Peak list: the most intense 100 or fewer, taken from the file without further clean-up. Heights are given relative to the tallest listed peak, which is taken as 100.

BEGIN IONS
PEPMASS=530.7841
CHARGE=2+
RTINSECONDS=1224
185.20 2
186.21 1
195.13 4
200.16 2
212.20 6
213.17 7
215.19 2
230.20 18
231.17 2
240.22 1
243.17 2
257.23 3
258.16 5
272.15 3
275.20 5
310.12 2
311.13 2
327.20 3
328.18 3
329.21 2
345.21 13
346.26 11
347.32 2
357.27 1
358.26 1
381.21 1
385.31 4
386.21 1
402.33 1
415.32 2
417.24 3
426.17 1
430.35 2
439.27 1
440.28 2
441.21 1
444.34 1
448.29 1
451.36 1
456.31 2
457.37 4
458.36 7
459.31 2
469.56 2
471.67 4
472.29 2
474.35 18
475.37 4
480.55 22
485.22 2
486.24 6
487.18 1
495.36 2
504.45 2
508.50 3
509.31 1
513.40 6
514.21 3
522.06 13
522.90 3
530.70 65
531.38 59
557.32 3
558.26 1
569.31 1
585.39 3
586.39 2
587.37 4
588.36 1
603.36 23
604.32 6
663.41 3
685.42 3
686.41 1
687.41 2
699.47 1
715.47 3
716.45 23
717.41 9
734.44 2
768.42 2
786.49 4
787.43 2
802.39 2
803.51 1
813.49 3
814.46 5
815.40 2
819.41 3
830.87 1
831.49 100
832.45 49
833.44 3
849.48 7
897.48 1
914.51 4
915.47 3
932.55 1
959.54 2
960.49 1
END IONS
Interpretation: TKDIEGAAQK
P(correct): 99%
Also possible: nothing close
Mods: none | Formula: C44H77N13O17 | Monoisotopic mass: 1059.5560 Da | Precursor error: -2.3 ppm | Cleavages seen: 9 of 9 | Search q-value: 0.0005 | Neutral mass: 1059.554 Da | Order not fixed by the main ion series: none
Ion assignments:
b_2-H2O	212.20
b_2-NH3	213.17
b_2	230.20
y_2-H2O	257.23
y_2-NH3	258.16
y_2	275.20
b_3-H2O	327.20
b_3	345.21
y_3	346.26
y_4	417.24
a_4	430.35
y_5-NH3	457.37
b_4	458.36
b_4 13C	459.31
y_5	474.35
y_5 13C	475.37
y_9++	480.55
parent-H2O++	522.06
y_6-H2O	585.39
b_5	587.37
b_5 13C	588.36
y_6	603.36
y_6 13C	604.32
b_7	715.47
y_7	716.45
y_7 13C	717.41
b_8	786.49
b_8 13C	787.43
y_8-H2O	813.49
y_8-NH3	814.46
y_8-NH3 13C	815.40
y_8	831.49
y_8 13C	832.45
b_9	914.51

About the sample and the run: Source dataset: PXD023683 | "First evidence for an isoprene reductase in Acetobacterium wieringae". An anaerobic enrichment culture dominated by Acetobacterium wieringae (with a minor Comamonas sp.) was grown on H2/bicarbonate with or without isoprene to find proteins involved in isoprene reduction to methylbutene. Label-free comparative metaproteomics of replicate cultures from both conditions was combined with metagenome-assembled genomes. Sample details: organism: enrichment culture (Acetobacterium wieringae and Comamonas sp.); material: cells; medium: H2/bicarbonate minimal medium; treatment: isoprene; time: 10 days. Peptides were produced with trypsin as the protease. Instrument = Orbitrap Fusion Lumos; fragmentation = HCD. Fragment m/z values are accurate only to about 0.5.